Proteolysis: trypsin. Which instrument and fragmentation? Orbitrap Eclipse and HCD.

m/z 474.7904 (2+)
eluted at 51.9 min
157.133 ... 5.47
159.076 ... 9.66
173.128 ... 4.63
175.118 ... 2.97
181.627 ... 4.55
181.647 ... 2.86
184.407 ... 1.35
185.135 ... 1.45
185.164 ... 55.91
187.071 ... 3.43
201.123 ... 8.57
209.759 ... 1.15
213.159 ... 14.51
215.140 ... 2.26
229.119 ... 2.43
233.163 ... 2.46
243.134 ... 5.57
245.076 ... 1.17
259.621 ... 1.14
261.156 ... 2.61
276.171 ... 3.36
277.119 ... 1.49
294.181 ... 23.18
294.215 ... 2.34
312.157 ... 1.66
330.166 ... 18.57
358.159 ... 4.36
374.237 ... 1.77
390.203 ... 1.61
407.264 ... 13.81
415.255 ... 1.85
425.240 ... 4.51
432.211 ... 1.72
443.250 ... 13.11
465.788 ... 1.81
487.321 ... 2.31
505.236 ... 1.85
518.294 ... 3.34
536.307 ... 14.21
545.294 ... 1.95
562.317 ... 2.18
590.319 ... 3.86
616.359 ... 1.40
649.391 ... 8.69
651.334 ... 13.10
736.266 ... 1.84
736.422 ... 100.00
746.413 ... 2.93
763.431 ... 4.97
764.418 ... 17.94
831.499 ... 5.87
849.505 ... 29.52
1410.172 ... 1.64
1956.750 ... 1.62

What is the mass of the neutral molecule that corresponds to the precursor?
947.566 Da, from (m/z − 1.00728) × 2.

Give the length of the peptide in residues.
Peptide length = 8 residues.

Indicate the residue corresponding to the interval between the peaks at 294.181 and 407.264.
Observed difference: 113.083. Matching residue: leucine or isoleucine (L/I). Residue mass: 113.084.

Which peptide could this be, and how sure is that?
  VLSLELFK | 99%

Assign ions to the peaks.
int LS-CO at 173.128 | a2 at 185.164 | int LS at 201.123 | b2 at 213.159 | int LE-CO at 215.140 | int LE at 243.134 | y2-H2O at 276.171 | y2 at 294.181 | int SLE-H2O at 312.157 | int SLE at 330.166 | int ELF at 390.203 | y3 at 407.264 | int LSLE at 443.250 | parent-H2O++ at 465.788 | y4-H2O at 518.294 | y4 at 536.307 | y5 at 649.391 | y6 at 736.422 | y7-H2O at 831.499 | y7 at 849.505

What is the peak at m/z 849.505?
The identity of the m/z 849.505 peak is y7: the last 7 residues (LSLELFK), charge 1+.

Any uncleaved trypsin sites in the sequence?
None were missed.